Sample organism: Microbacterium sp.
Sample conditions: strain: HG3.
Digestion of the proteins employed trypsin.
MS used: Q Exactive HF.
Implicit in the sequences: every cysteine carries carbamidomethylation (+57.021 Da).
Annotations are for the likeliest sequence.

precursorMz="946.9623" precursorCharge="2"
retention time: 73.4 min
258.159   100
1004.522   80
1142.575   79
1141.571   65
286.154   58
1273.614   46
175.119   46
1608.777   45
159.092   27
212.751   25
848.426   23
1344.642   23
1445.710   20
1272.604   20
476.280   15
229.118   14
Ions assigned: 175.12: y1 +R | 476.28: y4 +TLS | 848.43: y7 +GWE | 1004.52: y9 +GV | 1141.57: y10 +H | 1272.60: y11 +M | 286.15: b2 +WV | 258.16: a2 | 159.09: imm(W) | 1142.58: y10 iso1
Call: WVYTAMHGVGWETLSR
Reliability: highly likely
Modifications: none; Formula: C87H125N23O23S; Calculated monoisotopic mass: 1891.9039 Da; Share of listed intensity explained: 75%; Bonds covered: 7 of 15; Precursor neutral mass: 1891.910 Da